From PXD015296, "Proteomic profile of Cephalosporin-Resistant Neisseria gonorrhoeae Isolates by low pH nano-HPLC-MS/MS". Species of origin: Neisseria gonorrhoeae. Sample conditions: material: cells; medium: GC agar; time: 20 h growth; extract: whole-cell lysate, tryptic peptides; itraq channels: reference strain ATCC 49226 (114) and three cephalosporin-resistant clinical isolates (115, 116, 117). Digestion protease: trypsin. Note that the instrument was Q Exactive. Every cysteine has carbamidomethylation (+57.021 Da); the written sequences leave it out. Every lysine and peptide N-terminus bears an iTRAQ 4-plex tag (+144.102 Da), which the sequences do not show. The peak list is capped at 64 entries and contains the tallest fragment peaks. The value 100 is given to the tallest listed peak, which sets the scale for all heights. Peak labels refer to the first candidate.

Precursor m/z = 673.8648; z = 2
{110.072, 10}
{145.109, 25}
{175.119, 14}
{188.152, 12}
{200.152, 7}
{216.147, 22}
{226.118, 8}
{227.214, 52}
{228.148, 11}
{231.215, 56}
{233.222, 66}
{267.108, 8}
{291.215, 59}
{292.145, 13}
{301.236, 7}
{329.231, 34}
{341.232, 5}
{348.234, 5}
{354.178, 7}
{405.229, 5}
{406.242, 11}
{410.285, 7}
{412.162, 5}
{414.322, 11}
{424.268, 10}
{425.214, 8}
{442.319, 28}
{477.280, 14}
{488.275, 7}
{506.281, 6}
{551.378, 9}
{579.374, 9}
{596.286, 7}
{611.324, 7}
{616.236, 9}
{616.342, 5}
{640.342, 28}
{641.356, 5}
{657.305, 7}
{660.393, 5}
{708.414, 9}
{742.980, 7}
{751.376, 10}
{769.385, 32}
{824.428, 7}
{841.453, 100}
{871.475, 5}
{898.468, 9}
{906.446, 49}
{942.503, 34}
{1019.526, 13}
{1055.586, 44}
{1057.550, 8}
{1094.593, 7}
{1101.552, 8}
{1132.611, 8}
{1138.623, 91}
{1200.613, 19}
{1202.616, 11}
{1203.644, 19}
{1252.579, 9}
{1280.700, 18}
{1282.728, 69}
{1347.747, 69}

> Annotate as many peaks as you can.
145.11 tag ion; 175.12 y1; 292.15 b1; 341.23 b2-CH4SO; 405.23 b2; 506.28 b3; 616.34 y5; 824.43 y7-NH3; 841.45 y7; 942.50 y8; 1055.59 y9

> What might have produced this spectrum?
1. M(ox)ITPQQAIER [99%]
Looks chimeric with: ALLHEYADK (2+, m/z 674.38): 291.22 y1; 329.23 b2; 406.24 y2; 477.28 y3; 579.37 b4; 640.34 y4; 708.41 b5; 769.39 y5; 871.48 b6; 906.45 y6; 1019.53 y7; 1057.55 b8; 1132.61 y8